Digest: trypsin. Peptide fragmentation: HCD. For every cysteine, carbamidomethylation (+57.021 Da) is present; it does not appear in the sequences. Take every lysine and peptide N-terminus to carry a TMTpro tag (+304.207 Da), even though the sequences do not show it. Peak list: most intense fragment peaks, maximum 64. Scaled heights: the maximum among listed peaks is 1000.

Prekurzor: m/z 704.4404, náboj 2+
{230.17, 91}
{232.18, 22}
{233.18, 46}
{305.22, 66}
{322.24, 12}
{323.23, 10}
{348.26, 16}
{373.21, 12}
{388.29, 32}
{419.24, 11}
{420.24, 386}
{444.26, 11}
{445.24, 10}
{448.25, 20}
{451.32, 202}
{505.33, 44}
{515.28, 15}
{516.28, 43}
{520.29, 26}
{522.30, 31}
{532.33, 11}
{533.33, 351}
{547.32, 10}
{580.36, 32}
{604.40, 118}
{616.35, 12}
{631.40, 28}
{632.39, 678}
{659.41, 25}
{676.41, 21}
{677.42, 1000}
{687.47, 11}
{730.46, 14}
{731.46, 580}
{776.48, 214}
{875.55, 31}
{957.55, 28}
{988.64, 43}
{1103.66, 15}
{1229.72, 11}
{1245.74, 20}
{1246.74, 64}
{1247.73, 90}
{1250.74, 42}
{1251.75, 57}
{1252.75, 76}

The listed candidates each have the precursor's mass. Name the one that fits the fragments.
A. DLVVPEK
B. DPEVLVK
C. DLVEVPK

Answer: A

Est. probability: 0.99
Annotated peaks: {"305.22": "intact tag", "420.24": "b1", "451.32": "y1", "505.33": "a2", "533.33": "b2", "580.36": "y2", "604.40": "a3", "632.39": "b3", "659.41": "y3-18", "677.42": "y3", "731.46": "b4", "776.48": "y4", "875.55": "y5", "957.55": "b6", "988.64": "y6"}